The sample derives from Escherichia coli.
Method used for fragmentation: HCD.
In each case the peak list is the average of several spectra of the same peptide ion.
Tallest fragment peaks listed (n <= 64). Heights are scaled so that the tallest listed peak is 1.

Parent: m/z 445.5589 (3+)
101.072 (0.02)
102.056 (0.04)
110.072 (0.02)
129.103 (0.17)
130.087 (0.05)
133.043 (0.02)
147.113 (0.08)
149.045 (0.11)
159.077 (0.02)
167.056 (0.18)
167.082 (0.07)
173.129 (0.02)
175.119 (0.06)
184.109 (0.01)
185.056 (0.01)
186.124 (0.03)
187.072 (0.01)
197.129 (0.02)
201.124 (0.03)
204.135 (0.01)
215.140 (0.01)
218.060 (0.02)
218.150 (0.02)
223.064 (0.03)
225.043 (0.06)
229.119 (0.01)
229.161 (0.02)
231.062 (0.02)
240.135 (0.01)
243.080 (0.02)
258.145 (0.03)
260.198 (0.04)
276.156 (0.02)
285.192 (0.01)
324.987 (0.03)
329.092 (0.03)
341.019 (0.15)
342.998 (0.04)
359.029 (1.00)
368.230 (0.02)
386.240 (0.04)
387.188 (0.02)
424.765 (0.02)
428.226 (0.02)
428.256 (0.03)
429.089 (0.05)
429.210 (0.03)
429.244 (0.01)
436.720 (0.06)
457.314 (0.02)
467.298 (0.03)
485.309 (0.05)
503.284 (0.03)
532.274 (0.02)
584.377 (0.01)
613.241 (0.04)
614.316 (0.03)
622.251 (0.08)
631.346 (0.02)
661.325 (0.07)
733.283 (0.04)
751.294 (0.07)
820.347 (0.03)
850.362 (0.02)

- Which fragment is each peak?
  - 147.11: y1 +K
- 276.16: y2 +E
- 622.25: y5 +GC[Carbamidomethyl]E
- 751.29: y6 +E
- 850.36: y7 +V
- 186.12: b2 +GK
- 386.24: b4 +TV
- 485.31: b5 +V
- 584.38: b6 +V
- 129.10: y1-H2O
- 130.09: y1-NH3
- 258.15: y2-H2O
- 387.19: y3-H2O
- 733.28: y6-H2O
- 368.23: b4-H2O
- 467.30: b5-H2O
- 457.31: a5
- 102.06: immonium E
- 133.04: immonium C(cam)

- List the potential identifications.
  GKTVVVEGC[Carbamidomethyl]EEK (confidence 99%)

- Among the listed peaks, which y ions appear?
  y1, y2, y5, y6 and y7.

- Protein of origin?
  Putative selenoprotein YdfZ (ydfZ, P64463), residues 44 to 55.

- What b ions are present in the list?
  b2, b4, b5 and b6.

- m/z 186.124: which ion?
  m/z 186.124: b2, the first 2 residues (GK), charge 1+.